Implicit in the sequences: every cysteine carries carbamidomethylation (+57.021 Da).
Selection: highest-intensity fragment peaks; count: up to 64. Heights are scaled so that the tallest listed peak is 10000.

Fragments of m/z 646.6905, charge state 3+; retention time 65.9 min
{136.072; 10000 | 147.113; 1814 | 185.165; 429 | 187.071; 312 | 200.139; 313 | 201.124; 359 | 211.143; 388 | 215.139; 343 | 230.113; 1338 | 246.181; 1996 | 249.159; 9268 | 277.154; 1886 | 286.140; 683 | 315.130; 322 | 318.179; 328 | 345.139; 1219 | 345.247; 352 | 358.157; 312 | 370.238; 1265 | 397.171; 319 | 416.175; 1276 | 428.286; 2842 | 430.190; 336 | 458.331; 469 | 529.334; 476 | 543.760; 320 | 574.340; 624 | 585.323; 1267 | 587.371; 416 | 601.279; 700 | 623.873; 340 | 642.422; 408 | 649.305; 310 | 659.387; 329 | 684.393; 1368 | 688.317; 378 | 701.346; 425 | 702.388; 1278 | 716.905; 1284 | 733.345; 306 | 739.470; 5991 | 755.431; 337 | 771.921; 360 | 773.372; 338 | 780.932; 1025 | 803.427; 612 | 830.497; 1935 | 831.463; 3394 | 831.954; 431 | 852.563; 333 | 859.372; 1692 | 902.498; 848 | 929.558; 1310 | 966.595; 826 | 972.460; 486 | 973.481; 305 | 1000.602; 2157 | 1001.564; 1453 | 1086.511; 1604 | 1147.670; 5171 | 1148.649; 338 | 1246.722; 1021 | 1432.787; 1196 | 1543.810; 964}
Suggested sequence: YLTQDAVFAVKDELVVK
Confidence: near certain
Theoretical neutral mass: 1937.0510 Da
Cleavages seen: 14 of 16
Species: Sordaria macrospora
Fragment assignments:
{136.072; 10000 ? | 147.113; 1814 y1 | 185.165; 429 ? | 187.071; 312 internal-DA | 200.139; 313 ? | 201.124; 359 ? | 211.143; 388 ? | 215.139; 343 internal-LT | 230.113; 1338 internal-TQ | 246.181; 1996 y2 | 249.159; 9268 a2 | 277.154; 1886 b2 | 286.140; 683 internal-DAV | 315.130; 322 internal-QDA | 318.179; 328 internal-AVF | 345.139; 1219 internal-TQD | 345.247; 352 y3 | 358.157; 312 internal-DEL | 370.238; 1265 ? | 397.171; 319 ? | 416.175; 1276 internal-TQDA | 428.286; 2842 ? | 430.190; 336 ? | 458.331; 469 y4 | 529.334; 476 ? | 543.760; 320 ? | 574.340; 624 y10++ | 585.323; 1267 ? | 587.371; 416 y5 | 601.279; 700 ? | 623.873; 340 y11++ | 642.422; 408 ? | 649.305; 310 ? | 659.387; 329 y12++ | 684.393; 1368 y6-H2O | 688.317; 378 ? | 701.346; 425 ? | 702.388; 1278 ? | 716.905; 1284 y13++ | 733.345; 306 ? | 739.470; 5991 ? | 755.431; 337 ? | 771.921; 360 y14-H2O++ | 773.372; 338 b7-H2O | 780.932; 1025 y14++ | 803.427; 612 ? | 830.497; 1935 y7 | 831.463; 3394 y15++ | 831.954; 431 ? | 852.563; 333 ? | 859.372; 1692 ? | 902.498; 848 ? | 929.558; 1310 y8 | 966.595; 826 ? | 972.460; 486 ? | 973.481; 305 ? | 1000.602; 2157 y9 | 1001.564; 1453 ? | 1086.511; 1604 ? | 1147.670; 5171 y10 | 1148.649; 338 ? | 1246.722; 1021 y11 | 1432.787; 1196 y13 | 1543.810; 964 y14-NH3}

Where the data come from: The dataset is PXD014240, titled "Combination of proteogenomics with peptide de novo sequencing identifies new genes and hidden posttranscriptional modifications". The sample under study is from Sordaria macrospora. Recorded for this sample: strain: R19027 (wild type); genotype: wild type; genome: PRJNA391581; material: mycelium; time: 7 days; medium: BMM liquid medium; method: trypsin digestion, pH 8. Enzyme: trypsin.